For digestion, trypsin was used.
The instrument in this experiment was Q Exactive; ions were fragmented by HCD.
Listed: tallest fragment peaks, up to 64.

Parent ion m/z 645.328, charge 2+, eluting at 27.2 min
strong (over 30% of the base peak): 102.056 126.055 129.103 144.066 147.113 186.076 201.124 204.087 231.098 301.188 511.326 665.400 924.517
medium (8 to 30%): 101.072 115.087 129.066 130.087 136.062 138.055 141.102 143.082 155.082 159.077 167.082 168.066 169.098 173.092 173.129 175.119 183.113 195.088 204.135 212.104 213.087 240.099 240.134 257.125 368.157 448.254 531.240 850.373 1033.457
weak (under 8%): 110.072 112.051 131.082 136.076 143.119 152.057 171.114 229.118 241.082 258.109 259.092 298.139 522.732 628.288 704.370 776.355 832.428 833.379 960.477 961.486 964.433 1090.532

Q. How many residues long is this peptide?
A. 11 amino acid residues.

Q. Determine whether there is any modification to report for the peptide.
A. Modifications to report: none.

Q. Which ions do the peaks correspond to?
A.
147.113 y1 +K
204.135 y2 +G
301.188 y3 +P
448.254 y4 +F
704.370 y6 +QQ
832.428 y7 +Q
960.477 y8 +Q
201.124 b2 +VT
129.103 y1-H2O
130.087 y1-NH3
183.113 b2-H2O
173.129 a2
101.072 imm Q
102.056 imm E
961.486 y8 13C

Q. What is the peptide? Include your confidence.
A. VTEQQQQFPGK [confident]

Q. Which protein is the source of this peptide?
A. Uncharacterized protein, isoform C (Dmel\CG17233, Q9VWA0), residues 1411 to 1421 (not unique: other genes encoding it, 2).

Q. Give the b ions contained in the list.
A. b2.

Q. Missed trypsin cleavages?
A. None.

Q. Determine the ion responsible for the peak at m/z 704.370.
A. Peak at m/z 704.370, assigned y6: the last 6 residues (QQFPGK), charge 1+.